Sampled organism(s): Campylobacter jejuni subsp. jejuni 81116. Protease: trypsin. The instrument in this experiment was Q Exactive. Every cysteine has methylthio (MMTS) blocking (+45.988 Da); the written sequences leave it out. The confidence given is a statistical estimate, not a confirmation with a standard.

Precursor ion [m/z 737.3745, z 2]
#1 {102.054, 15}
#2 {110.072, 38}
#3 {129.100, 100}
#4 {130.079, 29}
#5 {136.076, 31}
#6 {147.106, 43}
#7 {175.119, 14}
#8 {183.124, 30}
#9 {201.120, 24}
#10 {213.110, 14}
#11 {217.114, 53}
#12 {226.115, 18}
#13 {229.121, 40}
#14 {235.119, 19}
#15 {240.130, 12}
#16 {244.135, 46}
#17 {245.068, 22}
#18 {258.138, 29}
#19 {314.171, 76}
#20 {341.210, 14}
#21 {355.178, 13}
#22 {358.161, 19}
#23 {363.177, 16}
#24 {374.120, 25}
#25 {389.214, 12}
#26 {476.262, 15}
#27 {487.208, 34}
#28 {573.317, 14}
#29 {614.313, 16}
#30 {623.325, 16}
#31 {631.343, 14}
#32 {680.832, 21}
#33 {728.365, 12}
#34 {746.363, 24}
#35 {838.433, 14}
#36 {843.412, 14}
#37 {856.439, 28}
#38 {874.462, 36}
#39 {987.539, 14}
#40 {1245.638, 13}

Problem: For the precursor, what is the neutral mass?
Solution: Neutral mass = 2 × (m/z − 1.00728) = 1472.734 Da.

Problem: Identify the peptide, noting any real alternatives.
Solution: IDEEIKDIENQK [confident, 99%]

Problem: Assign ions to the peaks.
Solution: 201.120 a_2, 229.121 b_2, 358.161 b_3, 374.120 internal-DEE, 389.214 y_3, 487.208 b_4, 614.313 y_5-NH3, 623.325 y_10^2, 631.343 y_5, 680.832 y_11^2, 728.365 p-H2O^2, 746.363 y_6, 843.412 b_7, 856.439 y_7-H2O, 874.462 y_7, 987.539 y_8, 1245.638 y_10

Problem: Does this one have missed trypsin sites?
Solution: The count is 1, after K6.

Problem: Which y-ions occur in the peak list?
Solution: y3, y5, y6, y7, y8, y10 and y11.

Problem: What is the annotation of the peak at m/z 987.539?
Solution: The ion y_8 accounts for m/z 987.539: the last 8 residues (IKDIENQK), charge 1+.